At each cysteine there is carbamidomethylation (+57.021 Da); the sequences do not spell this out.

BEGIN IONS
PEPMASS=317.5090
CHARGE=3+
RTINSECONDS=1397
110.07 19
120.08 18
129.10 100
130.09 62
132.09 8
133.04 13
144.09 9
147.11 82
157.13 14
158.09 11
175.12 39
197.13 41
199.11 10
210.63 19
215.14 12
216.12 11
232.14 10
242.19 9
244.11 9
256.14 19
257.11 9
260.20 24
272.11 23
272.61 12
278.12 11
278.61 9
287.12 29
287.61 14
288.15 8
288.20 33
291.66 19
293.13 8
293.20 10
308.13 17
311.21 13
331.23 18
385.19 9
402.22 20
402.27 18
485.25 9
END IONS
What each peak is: 147.11: y1 +K, 260.20: y2 +L, 331.23: y3 +A, 402.27: y4 +A, 242.19: b2 +KL, 402.22: b3 +C, 129.10: y1-H2O, 130.09: y1-NH3, 385.19: b3-NH3, 485.25: b4-CH4SO, 133.04: imm(C(cam))
Likeliest peptide: KLCM[Oxidation]AALK (firm)
Modified residues: oxidation on M4
Elemental formula: C40H75N11O11S2
Monoisotopic mass: 949.5089 Da
Matched intensity: 44%
Measured neutral mass: 949.505 Da

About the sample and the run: Organisms in this study: Mycobacterium tuberculosis and Homo sapiens. The sample: material: blood plasma; extract: FASP tryptic digest. Proteins were cut into peptides with trypsin. The peptide ions were fragmented by HCD; the mass spectrometer was Q Exactive.